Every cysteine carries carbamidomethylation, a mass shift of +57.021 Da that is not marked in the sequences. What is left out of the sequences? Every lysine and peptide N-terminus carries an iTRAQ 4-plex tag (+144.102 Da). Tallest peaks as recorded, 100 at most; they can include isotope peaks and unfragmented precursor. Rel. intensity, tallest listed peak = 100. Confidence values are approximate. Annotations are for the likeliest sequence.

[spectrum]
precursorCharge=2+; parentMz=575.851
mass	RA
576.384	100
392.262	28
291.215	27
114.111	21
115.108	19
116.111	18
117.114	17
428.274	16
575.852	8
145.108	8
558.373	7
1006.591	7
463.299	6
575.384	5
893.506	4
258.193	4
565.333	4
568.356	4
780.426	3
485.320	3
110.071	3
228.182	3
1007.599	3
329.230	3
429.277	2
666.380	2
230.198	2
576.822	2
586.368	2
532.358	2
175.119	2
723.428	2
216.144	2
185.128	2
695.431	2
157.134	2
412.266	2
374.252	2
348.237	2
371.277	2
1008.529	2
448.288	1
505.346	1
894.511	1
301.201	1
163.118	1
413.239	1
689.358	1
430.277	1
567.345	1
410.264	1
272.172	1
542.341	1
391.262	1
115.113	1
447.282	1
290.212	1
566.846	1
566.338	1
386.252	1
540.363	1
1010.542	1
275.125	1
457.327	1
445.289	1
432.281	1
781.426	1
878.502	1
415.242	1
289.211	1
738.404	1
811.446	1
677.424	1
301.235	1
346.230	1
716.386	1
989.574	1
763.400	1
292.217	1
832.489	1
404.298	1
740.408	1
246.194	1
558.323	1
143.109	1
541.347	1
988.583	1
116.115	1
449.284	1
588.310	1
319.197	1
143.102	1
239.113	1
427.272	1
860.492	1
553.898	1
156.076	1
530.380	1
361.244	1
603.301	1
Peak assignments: 291.215 is y1 | 114.111 is reporter ion | 115.108 is reporter ion | 116.111 is reporter ion | 117.114 is reporter ion | 428.274 is y2 | 575.852 is precursor++ | 145.108 is cleaved tag | 558.373 is a4 | 893.506 is y6 | 258.193 is b1 | 565.333 is y3 | 568.356 is b4-H2O | 780.426 is y5 | 485.320 is b3 | 110.071 is immonium H | 429.277 is y2 13C | 666.380 is y4 | 230.198 is a1 | 586.368 is b4 | 723.428 is b5 | 695.431 is a5 | 371.277 is b2 | 894.511 is y6 13C | 430.277 is y2 13C2 | 567.345 is precursor-H2O++ 13C | 410.264 is y2-H2O | 115.113 is reporter ion | 566.846 is precursor-H2O++ | 566.338 is y3 13C | 457.327 is a3 | 781.426 is y5 13C | 763.400 is y5-NH3 | 292.217 is y1 13C | 832.489 is a6 | 116.115 is reporter ion | 860.492 is b6
Top candidate: LLNTHHK, near certain, 99%
Modified residues: only the fixed ones
Chemical formula: C46[13C]6H87N15[15N]2O12
Calculated monoisotopic mass: 1149.6862 Da
Source protein: Stromal cell-derived factor 2-like protein 1 (Sdf2l1, Q9ESP1)
Taxon: Mus musculus
Order taken from the database: none

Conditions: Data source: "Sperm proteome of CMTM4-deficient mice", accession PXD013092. The sample derives from Mus musculus. The digesting enzyme was trypsin. Instrument for these spectra: Q Exactive.